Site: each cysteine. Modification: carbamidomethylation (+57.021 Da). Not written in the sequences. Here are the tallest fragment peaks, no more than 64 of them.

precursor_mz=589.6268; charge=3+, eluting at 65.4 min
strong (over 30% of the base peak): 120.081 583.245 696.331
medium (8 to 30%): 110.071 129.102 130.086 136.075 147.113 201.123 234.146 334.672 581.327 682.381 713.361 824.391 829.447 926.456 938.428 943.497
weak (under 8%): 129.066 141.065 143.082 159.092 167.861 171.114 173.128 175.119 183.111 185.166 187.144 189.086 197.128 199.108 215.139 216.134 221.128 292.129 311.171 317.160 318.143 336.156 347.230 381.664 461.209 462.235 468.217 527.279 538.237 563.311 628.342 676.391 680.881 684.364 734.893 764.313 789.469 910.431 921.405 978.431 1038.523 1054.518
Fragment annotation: y1 (147.113), y2 (234.146), y3 (347.230), y5 (581.327), y6 (682.381), y7 (829.447), y8 (943.497), b4 (468.217), b5 (583.245), b5++ (292.129), b6 (696.331), b7 (824.391), b8 (938.428), y1-H2O (129.102), y1-NH3 (130.086), y2-H2O (216.134), y5-H2O (563.311), y8-NH3 (926.456), y9-NH3 (1054.518), y9-H2O++ (527.279), b8-NH3 (921.405), b8-NH3++ (461.209), int. IS-CO (173.128), int. TS (189.086), int. IS (201.123), int. FTS-H2O (318.143), int. FTS (336.156), F immonium (120.081)
First choice: [Gln->pyro-Glu]-QREADIQNFTSFISK
Estimated confidence: confident
Formula: C78H119N21O26; Calculated mass: 1765.8635 Da; Matched intensity: 72%; Backbone bonds with an ion: 10 of 14; From protein: Enoyl-CoA delta isomerase 1, mitochondrial (Eci1, P42125); Protein's organism: Mus musculus; Neutral mass: 1765.859 Da; Residues the ladder does not order: Q1-A4, S11-F12

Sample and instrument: Organisms in this study: Homo sapiens and Mus musculus. The study asks what sacsin, the protein lost in the neurodegenerative ataxia ARSACS, does in neurons. Endogenous sacsin was immunoprecipitated from SH-SY5Y cells differentiated into neurons, with SACS knockout cells as the negative control, to find its interactors. Label-free proteomics compared cerebella of 5-month-old Sacs knockout and wild-type mice (3 each, each injected twice). Sample details: strain: C57BL/6; material: cerebellum; genotype: wild type; extract: whole tissue lysate (8 M urea); method: Orbitrap Exploris 480. Cleavage enzyme: trypsin. Tandem mass spectra were obtained by HCD.